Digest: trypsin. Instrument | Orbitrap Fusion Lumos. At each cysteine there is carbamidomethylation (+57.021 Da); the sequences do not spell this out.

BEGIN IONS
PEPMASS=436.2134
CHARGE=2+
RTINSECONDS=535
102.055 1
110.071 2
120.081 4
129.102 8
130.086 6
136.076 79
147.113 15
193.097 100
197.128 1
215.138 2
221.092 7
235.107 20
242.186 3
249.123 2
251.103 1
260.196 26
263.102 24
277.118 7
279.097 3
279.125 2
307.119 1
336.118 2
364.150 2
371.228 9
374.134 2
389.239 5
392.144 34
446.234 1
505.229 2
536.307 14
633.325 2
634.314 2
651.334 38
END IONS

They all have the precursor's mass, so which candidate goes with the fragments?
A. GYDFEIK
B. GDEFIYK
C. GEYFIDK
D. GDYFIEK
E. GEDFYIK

Selected: A, GYDFEIK.

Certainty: confident, 99%
Interpreted peaks:
- 193.097: a_2
- 136.076: Imm-Y
- 651.334: y_5
- 392.144: internal DFE
- 260.196: y_2
- 263.102: internal DF
- 235.107: internal DF-CO
- 147.113: y_1
- 536.307: y_4
- 371.228: y_3-H2O
- 129.102: y_1-H2O
- 277.118: internal FE
- 221.092: b_2
- 130.086: y_1-NH3
- 389.239: y_3
- 120.081: Imm-F
- 242.186: y_2-H2O
- 279.097: internal YD
- 336.118: b_3
- 633.325: y_5-H2O
- 505.229: internal DFEI
- 249.123: internal FE-CO
- 374.134: internal DFE-H2O
- 102.055: Imm-E
- 251.103: internal YD-CO